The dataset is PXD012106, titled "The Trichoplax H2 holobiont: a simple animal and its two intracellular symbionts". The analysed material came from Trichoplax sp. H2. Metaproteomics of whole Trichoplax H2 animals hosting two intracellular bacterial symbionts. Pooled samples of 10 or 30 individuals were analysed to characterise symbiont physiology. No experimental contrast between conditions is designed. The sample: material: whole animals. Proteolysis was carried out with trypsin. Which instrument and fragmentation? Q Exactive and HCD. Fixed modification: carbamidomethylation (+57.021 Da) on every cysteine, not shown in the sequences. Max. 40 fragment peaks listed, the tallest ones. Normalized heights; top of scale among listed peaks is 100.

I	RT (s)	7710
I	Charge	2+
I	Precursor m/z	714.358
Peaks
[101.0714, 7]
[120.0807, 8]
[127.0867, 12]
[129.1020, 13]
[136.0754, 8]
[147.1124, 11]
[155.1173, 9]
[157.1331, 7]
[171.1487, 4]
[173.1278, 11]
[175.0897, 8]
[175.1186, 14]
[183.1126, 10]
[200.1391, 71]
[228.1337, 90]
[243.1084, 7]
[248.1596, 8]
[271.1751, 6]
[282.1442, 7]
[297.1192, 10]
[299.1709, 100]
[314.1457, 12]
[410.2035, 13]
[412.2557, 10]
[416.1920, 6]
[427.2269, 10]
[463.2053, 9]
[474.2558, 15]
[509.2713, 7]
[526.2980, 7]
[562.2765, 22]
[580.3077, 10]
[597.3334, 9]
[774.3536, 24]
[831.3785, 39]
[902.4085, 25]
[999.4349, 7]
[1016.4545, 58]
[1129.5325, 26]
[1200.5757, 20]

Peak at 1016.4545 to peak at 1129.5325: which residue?
The residue matching the gap of 113.0780 is leucine or isoleucine (L/I), residue mass 113.0841.

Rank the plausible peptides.
NIAINAGPDVCQR
Confidence in the match: almost certain

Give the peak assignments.
- 299.17: b3
- 228.13: b2
- 200.14: a2
- 1016.45: y9
- 831.38: y7
- 1129.53: y10
- 902.41: y8
- 774.35: y6
- 562.28: y4
- 1200.58: y11
- 175.12: y1
- 580.31: b6-NH3
- 412.26: b4
- 597.33: b6
- 463.21: y3
- 526.30: b5
- 101.07: immonium Q
- 999.43: y9-NH3
- 243.11: int(NAG)
- 282.14: b3-NH3
- 509.27: b5-NH3
- 271.18: a3
- 416.19: y7 2+

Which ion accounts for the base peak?
At m/z 299.1709: b3, corresponding to the first 3 residues (NIA), charge 1+.

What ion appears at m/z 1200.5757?
The peak at m/z 1200.5757 belongs to y11, i.e. the last 11 residues (AINAGPDVCQR), charge 1+.

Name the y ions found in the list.
y1, y3, y4, y6, y7, y8, y9, y10 and y11.

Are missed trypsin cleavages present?
It has none.